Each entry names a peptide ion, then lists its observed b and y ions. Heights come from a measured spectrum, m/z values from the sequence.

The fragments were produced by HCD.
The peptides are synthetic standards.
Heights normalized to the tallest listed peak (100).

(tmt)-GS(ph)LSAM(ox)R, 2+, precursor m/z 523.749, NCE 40
175.119 100 y1
287.192 20 b1
322.154 12 y2
393.191 6 y3
454.190 16 b2
480.223 7 y4
567.274 4 b3
593.308 7 y5
654.306 7 b4
725.343 11 b5

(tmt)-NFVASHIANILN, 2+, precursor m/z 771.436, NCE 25
246.145 2 y2
443.243 10 b6(2+)
473.272 1 y4
499.785 11 b7(2+)
535.303 14 b8(2+)
544.309 2 y5
590.350 2 b3
592.325 64 b9(2+)
648.867 100 b10(2+)
657.393 1 y6
661.387 2 b4
705.409 45 b11(2+)
748.419 3 b5
885.478 5 b6
998.562 4 b7
1069.599 2 b8

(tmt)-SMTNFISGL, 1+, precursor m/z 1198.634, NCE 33
276.155 1 y3
317.202 20 b1
389.239 1 y4
448.243 25 b2
549.290 26 b3
663.333 67 b4
810.402 100 b5
923.486 55 b6
1010.518 19 b7
1067.539 9 b8

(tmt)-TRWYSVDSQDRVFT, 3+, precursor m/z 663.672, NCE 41
120.066 10 y1
244.163 32 b2(2+)
267.134 9 y2
331.218 6 b1
337.203 7 b3(2+)
418.734 5 b4(2+)
462.250 19 b5(2+)
487.319 8 b2
511.785 11 b6(2+)
522.303 30 y4
569.298 100 b7(2+)
612.814 18 b8(2+)
637.330 6 y5
676.843 10 b9(2+)
734.357 44 b10(2+)
765.389 7 y6
812.407 4 b11(2+)
836.462 4 b4
852.421 41 y7
923.494 5 b5
967.448 19 y8
1066.516 6 y9
1137.589 7 b7
1153.548 10 y10

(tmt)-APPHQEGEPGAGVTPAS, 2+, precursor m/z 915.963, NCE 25
274.140 38 y3
301.207 10 b1
375.187 21 y4
531.277 2 y6
538.272 5 b8(2+)
586.799 1 b9(2+)
602.314 1 y7
615.309 2 b10(2+)
632.372 3 b4
650.828 12 b11(2+)
679.339 17 b12(2+)
728.873 49 b13(2+)
756.389 29 y9
760.430 3 b5
779.397 100 b14(2+)
827.923 4 b15(2+)
863.442 25 b16(2+)
889.473 4 b6
942.453 1 y11
946.494 2 b7
1075.537 28 b8
1229.611 1 b10
1300.648 4 b11
1456.738 6 b13
1530.718 1 y16
1557.786 5 b14

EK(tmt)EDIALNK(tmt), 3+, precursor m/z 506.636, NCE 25
376.276 50 y1
458.253 25 b6(2+)
490.319 100 y2
603.403 50 y3
674.440 50 y4
731.377 25 b4
915.498 25 b6

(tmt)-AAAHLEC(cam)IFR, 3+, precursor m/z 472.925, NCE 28
175.119 9 y1
290.674 100 b4(2+)
301.207 2 b1
322.187 5 y2
347.216 22 b5(2+)
372.244 8 b2
411.737 19 b6(2+)
419.218 4 y6(2+)
435.271 6 y3
443.282 76 b3
487.747 8 y7(2+)
491.753 16 b7(2+)
548.295 4 b8(2+)
580.340 34 b4
595.302 37 y4
693.424 2 b5
724.345 68 y5
837.429 45 y6

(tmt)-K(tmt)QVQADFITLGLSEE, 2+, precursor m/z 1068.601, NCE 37
148.060 3 y1
364.135 5 y3
587.428 10 b1
638.377 100 b7(2+)
694.919 47 b8(2+)
715.487 10 b2
745.443 33 b9(2+)
801.985 3 b10(2+)
814.555 8 b3
830.495 12 b11(2+)
942.614 8 b4
1013.651 3 b5
1128.678 25 b6
1275.746 12 b7
1388.830 5 b8
1489.878 2 b9

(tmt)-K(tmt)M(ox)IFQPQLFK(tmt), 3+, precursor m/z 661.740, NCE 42
262.176 3 y2(2+)
294.218 26 b1(2+)
367.735 29 b2(2+)
376.276 100 y1
424.277 25 b3(2+)
431.273 5 y5(2+)
497.812 22 b4(2+)
523.344 94 y2
561.841 22 b5(2+)
587.428 20 b1
636.428 58 y3
674.397 3 b7(2+)
734.464 4 b2
764.487 16 y4
847.548 2 b3
861.540 55 y5
989.598 2 y6
994.616 2 b4
1122.675 2 b5
1136.667 3 y7

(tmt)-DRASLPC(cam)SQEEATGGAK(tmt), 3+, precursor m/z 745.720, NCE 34
251.153 4 b2(2+)
281.182 1 y4(2+)
286.671 1 b3(2+)
330.187 7 b4(2+)
331.705 1 y5(2+)
345.197 11 b1
376.276 35 y1
386.729 7 b5(2+)
435.256 11 b6(2+)
447.313 17 y2
504.334 34 y3
515.271 21 b7(2+)
558.787 18 b8(2+)
561.356 99 y4
572.335 3 b3
622.816 51 b9(2+)
659.367 7 b4
662.403 75 y5
687.338 85 b10(2+)
732.354 5 y12(2+)
733.441 55 y6
751.859 100 b11(2+)
772.451 27 b5
787.378 39 b12(2+)
837.901 16 b13(2+)
862.483 26 y7
866.412 5 b14(2+)
894.923 5 b15(2+)
930.441 3 b16(2+)
945.981 4 y16(2+)
991.526 19 y8
1029.535 4 b7
1116.567 5 b8
1119.584 3 y9
1206.616 5 y10
1244.625 5 b9
1373.668 4 b10
1463.700 2 y12
1502.711 3 b11
1573.748 2 b12

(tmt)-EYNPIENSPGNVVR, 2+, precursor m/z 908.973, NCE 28
175.119 33 y1
274.187 6 y2
359.213 66 b1
373.256 3 y3
487.299 1 y4
522.276 44 b2
544.320 2 y5
591.317 6 y11(2+)
636.319 100 b3
641.373 26 y6
728.405 12 y7
733.372 8 b4
842.448 35 y8
846.456 24 b5
971.490 22 y9
975.498 27 b6
1084.575 6 y10
1089.541 13 b7
1176.573 21 b8
1181.627 65 y11
1295.670 21 y12
1330.648 1 b10
1444.691 2 b11
1458.734 22 y13
1543.759 2 b12
1642.827 6 b13